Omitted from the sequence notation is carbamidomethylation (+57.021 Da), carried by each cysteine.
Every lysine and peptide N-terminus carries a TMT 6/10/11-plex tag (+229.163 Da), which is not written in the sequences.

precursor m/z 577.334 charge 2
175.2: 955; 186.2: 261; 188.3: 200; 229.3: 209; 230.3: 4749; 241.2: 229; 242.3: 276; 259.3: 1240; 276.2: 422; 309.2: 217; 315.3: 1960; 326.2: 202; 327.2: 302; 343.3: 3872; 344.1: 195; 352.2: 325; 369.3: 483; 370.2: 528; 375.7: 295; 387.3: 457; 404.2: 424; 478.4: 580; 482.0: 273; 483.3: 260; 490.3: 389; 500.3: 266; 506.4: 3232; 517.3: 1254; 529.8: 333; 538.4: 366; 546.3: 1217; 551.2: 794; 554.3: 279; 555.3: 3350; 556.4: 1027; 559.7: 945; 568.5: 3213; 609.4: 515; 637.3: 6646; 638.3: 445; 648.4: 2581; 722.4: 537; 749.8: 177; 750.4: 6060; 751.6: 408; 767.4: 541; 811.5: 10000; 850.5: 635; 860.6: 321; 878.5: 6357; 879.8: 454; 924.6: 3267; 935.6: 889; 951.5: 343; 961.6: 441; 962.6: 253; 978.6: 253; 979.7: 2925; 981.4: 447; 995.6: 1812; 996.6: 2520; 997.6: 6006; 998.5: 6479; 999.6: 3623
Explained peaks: {"y1": 175.2, "y2": 276.2, "y3": 404.2, "y4": 517.3, "y5": 648.4, "y6": 811.5, "b1": 343.3, "b2": 506.4, "b3": 637.3, "b4": 750.4, "b5": 878.5, "b6": 979.7, "y3-17": 387.3, "y4-17": 500.3, "b5-18": 860.6, "b6-18": 961.6, "a1": 315.3, "a2": 478.4, "a3": 609.4, "a6": 951.5, "y4^2+ or y2-17": 259.3, "parent-18^2+": 568.5, "b3 isotope": 638.3, "b4 isotope": 751.6}
Matches:
1. LYMLQTR	very strong, 99%
Modifications: only the fixed ones | Chemical formula: C49[13C]4H89N12[15N]O13S | Calculated monoisotopic mass: 1152.6528 Da | Bonds covered: 6 of 6 | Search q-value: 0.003

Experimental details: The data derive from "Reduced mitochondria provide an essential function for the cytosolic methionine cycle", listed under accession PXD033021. The analysed material came from Paratrimastix pyriformis. Experimental condition: material: cells; tmt channels: differential centrifugation subcellular fractions (LOPIT). Enzyme used for proteolysis: trypsin. Precursors were fragmented using CID; instrument: Orbitrap Fusion. Expect fragment mass errors of up to 0.5 m/z.